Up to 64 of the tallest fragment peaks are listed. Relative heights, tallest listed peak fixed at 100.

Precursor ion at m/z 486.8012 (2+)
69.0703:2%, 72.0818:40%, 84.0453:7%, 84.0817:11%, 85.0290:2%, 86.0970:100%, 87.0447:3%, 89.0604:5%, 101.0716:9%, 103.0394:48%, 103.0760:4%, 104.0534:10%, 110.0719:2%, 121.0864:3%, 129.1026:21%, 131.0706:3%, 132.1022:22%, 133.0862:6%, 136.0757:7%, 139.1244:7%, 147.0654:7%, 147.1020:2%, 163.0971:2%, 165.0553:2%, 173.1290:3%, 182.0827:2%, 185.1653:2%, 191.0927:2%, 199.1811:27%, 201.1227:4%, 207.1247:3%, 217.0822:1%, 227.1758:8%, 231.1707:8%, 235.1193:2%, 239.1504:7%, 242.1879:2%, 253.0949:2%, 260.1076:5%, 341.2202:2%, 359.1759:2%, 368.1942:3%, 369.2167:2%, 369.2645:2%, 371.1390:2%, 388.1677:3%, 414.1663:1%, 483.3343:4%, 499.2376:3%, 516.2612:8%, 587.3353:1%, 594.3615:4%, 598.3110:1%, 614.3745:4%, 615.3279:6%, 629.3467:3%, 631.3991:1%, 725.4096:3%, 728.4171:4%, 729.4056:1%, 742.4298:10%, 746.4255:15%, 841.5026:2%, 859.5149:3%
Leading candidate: ILKQMQVL
Estimated probability: 0.99
Modified residues: none
Elemental formula: C44H81N11O11S
Calculated mass: 971.5838 Da
Precursor error: +4.2 ppm
Bonds covered: 6 of 7
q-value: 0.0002
From protein: T-complex protein 1 subunit delta (CCT4, P50991)
Position in protein: 77-84
Taxon: Homo sapiens
Measured neutral mass: 971.588 Da
Stretches of unproven order: K3-Q4
Identified fragments:
- Imm-V, 72.0818
- Imm-Q-NH3, 84.0453
- Imm-K-NH3, 84.0817
- Imm-L/I, 86.0970
- Imm-Q, 101.0716
- Imm-M, 104.0534
- y_1+, 132.1022
- a_2+, 199.1811
- b_2+, 227.1758
- y_2+, 231.1707
- int LK, 242.1879
- int QM, 260.1076
- y_3-H2O+, 341.2202
- int MQV, 359.1759
- int QMQ, 388.1677
- b_4+, 483.3343
- int KQMQ, 516.2612
- b_5+, 614.3745
- b_6-NH3+, 725.4096
- y_6-NH3+, 729.4056
- b_6+, 742.4298
- y_6+, 746.4255
- b_7+, 841.5026
- y_7+, 859.5149

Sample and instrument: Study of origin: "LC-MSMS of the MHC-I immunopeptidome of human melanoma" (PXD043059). The biological source of the sample is Homo sapiens. Sample details: extract: MHC class I immunoprecipitated peptides. The experiment did not involve protease digestion of the sample. Note that the instrument was orbitrap.